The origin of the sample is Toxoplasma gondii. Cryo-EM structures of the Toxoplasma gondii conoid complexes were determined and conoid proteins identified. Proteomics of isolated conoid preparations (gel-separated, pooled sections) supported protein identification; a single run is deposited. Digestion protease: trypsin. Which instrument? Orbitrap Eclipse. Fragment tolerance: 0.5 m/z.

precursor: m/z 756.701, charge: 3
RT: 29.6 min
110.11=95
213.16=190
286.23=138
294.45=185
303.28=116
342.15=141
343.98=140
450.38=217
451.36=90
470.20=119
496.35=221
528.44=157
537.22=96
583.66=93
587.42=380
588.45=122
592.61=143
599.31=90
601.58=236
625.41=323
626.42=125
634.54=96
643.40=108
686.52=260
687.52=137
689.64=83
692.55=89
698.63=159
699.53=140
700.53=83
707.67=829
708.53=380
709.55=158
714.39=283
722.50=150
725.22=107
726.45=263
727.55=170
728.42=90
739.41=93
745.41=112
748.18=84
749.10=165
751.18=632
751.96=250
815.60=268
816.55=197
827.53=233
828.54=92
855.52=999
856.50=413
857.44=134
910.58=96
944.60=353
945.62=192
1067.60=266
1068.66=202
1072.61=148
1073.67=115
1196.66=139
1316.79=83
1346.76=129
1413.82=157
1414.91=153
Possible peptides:
* REPLETEPDEQEEVHFRK (99%)
Modified residues: none
Formula: C97H150N28O35
Calculated mass: 2267.0818 Da
Explained intensity: 65%
Backbone bonds with an ion: 14 of 17
Protein: Dense granule protein 7 (GRA7, O00933)
Taxon: Toxoplasma gondii
Observed mass: 2267.081 Da
Order not shown by the fragments: R1-E2, P3-L4, R17-K18
Ion assignments: b7 855.52; y11^2 707.67; precursor-18^3 751.18; b7 M+1 856.50; y4 587.42; y7 944.60; b5 625.41; y6 815.60; b9 1067.60; b6 726.45; y5 686.52; y9^2 601.58; a7 827.53; b4 496.35; y3 450.38; b9 M+1 1068.66; y7 M+1 945.62; y4^2 294.45; y11 1413.82; y11 M+1 1414.91; y8 1072.61; y5^2 343.98; b10 1196.66; b2 286.23; y5 M+1 687.52; b5 M+1 626.42; y4 M+1 588.45; y2 303.28; y8 M+1 1073.67; immonium H 110.11; y3 M+1 451.36; y10 1316.79